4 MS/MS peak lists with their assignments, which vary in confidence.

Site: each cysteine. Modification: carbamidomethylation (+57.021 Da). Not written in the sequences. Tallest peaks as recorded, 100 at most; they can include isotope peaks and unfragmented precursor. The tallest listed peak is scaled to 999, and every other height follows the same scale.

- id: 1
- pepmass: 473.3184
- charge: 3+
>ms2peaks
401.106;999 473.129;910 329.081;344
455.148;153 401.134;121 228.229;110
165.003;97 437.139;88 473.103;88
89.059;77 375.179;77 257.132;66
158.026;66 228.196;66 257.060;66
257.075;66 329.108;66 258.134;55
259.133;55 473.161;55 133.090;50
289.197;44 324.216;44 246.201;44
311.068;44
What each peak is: none
First choice: no reliable match
Neutral mass: 1416.933 Da

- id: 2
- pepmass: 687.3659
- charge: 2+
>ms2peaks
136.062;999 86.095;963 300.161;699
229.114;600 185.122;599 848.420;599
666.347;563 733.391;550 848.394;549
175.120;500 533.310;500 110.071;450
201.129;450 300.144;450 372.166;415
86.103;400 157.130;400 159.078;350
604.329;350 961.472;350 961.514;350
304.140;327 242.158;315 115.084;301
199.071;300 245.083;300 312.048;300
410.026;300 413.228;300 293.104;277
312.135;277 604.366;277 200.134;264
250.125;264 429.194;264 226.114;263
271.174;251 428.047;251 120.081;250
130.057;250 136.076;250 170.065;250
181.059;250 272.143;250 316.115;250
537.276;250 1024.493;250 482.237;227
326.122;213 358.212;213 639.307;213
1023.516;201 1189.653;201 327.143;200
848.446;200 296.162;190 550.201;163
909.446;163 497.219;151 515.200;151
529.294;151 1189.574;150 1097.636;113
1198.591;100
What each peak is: 175.120 [y1 +R], 533.310 [y5], 733.391 [y7 +EA], 848.420 [y8 +D], 961.514 [y9 +I], 300.161 [b3 +AID], 271.174 [y2-NH3], 358.212 [y3-NH3], 529.294 [y10-NH3++], 316.115 [int. DEA], 86.095 [imm. L/I]
First choice: AIDLIDEAASSIR
Match confidence: 90%
Alternative assignments: none found
Intensity explained: 24%
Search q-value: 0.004
Neutral mass: 1372.717 Da

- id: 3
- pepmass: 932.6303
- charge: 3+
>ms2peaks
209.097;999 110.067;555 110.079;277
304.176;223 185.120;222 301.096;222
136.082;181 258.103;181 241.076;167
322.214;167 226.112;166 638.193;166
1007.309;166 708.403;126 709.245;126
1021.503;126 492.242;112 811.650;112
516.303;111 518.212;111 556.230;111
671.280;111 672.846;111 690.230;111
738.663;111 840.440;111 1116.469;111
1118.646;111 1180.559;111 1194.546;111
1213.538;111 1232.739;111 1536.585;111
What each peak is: none
First choice: none found
Neutral mass: 2794.869 Da

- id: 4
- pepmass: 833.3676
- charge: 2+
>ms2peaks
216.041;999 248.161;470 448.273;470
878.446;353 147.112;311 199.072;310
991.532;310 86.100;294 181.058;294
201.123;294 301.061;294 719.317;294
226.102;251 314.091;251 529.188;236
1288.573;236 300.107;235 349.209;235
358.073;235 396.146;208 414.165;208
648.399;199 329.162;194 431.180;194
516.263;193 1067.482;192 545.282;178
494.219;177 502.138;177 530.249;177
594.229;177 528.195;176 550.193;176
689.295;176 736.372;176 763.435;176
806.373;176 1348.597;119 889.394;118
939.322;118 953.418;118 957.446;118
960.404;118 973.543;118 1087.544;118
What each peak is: none
First choice: no peptide assigned
Neutral mass: 1664.721 Da

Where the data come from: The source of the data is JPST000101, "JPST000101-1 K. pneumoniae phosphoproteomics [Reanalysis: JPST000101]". Taxon: Klebsiella pneumoniae. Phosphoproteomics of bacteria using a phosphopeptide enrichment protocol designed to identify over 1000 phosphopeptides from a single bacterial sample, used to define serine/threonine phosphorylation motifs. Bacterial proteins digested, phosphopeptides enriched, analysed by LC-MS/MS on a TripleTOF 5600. Cleavage enzyme: trypsin. MS instrument: TripleTOF 5600.